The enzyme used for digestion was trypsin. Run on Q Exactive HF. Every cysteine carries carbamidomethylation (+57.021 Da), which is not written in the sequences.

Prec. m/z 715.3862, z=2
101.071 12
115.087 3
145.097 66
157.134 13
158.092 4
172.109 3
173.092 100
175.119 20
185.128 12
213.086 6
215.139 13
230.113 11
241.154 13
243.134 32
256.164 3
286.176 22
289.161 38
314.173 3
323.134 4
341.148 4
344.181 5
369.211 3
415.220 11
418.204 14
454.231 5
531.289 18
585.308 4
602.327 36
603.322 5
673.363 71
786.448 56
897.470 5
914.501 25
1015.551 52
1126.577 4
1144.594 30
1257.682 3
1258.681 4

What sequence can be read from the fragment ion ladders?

A neutral mass of 1428.758 Da follows from the precursor at m/z 715.3862 with charge 2+.

y ladder, read from the C-terminal end, beginning with water plus a proton (19.018):
y1 175.119: +156.101 = R
y ion 289.161: +114.042 = maybe N, or G + G
y ion 418.204: +129.043 = E
y ion 531.289: +113.085 = L/I
y ion 602.327: +71.038 = A
y ion 673.363: +71.036 = A
y ion 786.448: +113.085 = L/I
y ion 914.501: +128.053 = Q
y ion 1015.551: +101.050 = T
y ion 1144.594: +129.043 = E
y ion 1257.682: +113.088 = L/I
Remaining mass between the last y ion and MH+: 172.08 = possibly A + T

b series (read from the N-terminus; start 1.007, a proton):
b2 173.092: +172.085 = possibly A + T
b3 286.176: +113.084 = L/I
b4 415.220: +129.044 = E

Result: (172.085 Da)LETQLAALE(114.042 Da)R, incomplete where a mass is shown. Mass does not tell L from I, so L stands for either.

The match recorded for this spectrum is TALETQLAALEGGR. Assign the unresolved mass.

172.085: TA, 172.085 by calculation
114.042: GG, 114.043 by calculation
Calculated mass 1428.757 Da; observed 1428.758 Da.

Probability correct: 0.99
Peak identities: imm(Q) 101.071 | a2 145.097 | AL-CO internal 157.134 | y1-NH3 158.092 | b2 173.092 | y1 175.119 | AL internal 185.128 | LE-CO internal 215.139 | TQ internal 230.113 | LE internal 243.134 | LAA internal 256.164 | b3 286.176 | y3 289.161 | ALE internal 314.173 | LET internal 344.181 | b4 415.220 | y4 418.204 | y5 531.289 | y6 602.327 | y7 673.363 | y8 786.448 | y9-NH3 897.470 | y9 914.501 | y10 1015.551 | y11-H2O 1126.577 | y11 1144.594 | y12 1257.682 | y12+i 1258.681